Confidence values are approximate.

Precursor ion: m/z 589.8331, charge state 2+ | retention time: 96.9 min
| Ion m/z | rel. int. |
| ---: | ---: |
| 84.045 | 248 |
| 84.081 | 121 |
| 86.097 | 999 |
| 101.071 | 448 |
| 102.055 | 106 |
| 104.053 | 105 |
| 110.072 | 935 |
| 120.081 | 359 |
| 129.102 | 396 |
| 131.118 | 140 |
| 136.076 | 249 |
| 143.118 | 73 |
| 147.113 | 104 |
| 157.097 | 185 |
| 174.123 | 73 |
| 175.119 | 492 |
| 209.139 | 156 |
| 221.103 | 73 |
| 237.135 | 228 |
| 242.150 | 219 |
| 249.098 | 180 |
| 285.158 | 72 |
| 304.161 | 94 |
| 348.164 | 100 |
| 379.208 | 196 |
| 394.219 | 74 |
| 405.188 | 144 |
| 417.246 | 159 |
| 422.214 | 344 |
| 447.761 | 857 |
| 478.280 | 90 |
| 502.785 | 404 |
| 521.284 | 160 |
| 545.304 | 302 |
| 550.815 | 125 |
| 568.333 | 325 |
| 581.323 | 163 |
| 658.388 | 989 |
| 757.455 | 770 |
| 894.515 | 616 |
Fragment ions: 175.119 -> y1 +R; 304.161 -> y2 +E; 417.246 -> y3 +L; 545.304 -> y4 +Q; 658.388 -> y5 +L; 757.455 -> y6 +V; 894.515 -> y7 +H; 447.761 -> y7^2+; 157.097 -> b1 +(carb)-L; 285.158 -> b2 +Q; 422.214 -> b3 +H; 521.284 -> b4 +V; 405.188 -> b3-NH3; 129.102 -> a1; 394.219 -> a3; 581.323 -> precursor-NH3^2+; 209.139 -> int(HV-CO); 237.135 -> int(HV); 242.150 -> int(LQ); 478.280 -> int(QHVL); 84.045 -> imm E-H2O; 86.097 -> imm L/I; 101.071 -> imm Q; 102.055 -> imm E; 110.072 -> imm H
Proposed sequence: (carb)-LQHVLQLER
Est. probability: 0.85
Runners-up: n/a
Formula: C51H87N17O15
Precursor mass error: -4.3 ppm
Share of listed intensity explained: 78%
Bond coverage: 8 of 8
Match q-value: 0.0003
Organism: Nematostella vectensis
Residues the ladder does not order: none

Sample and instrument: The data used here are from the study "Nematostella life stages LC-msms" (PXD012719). organism=Nematostella vectensis. Digestion: trypsin. Which instrument and fragmentation? Q Exactive and HCD.